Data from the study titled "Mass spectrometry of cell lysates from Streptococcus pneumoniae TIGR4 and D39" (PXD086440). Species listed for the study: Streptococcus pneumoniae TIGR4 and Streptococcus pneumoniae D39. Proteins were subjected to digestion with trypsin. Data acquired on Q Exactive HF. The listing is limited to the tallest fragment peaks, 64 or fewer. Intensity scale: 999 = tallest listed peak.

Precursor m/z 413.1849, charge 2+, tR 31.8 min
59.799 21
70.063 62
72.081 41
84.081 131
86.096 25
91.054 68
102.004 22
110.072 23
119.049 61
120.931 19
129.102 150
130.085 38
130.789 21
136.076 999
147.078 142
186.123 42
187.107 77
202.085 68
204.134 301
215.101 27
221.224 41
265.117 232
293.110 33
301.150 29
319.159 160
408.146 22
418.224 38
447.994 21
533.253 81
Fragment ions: 72.081 imm(V); 84.081 imm(K-NH3); 129.102 y1-H2O; 130.085 y1-NH3; 136.076 imm(Y); 186.123 y2-H2O; 187.107 y2-NH3; 204.134 y2; 215.101 internal DV; 265.117 a2; 293.110 b2; 301.150 y3-H2O; 319.159 y3; 408.146 b3; 418.224 y4; 533.253 y5
Potential peptides:
  YEDVDGK [99%]
PTMs: none
Elemental formula: C35H52N8O15
Monoisotopic mass: 824.3552 Da
Share of listed intensity explained: 80%
Bonds covered: 4 of 6
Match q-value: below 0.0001
Taxon: Streptococcus pneumoniae
Observed mass: 824.355 Da
Order not shown by the fragments: Y1-E2, G6-K7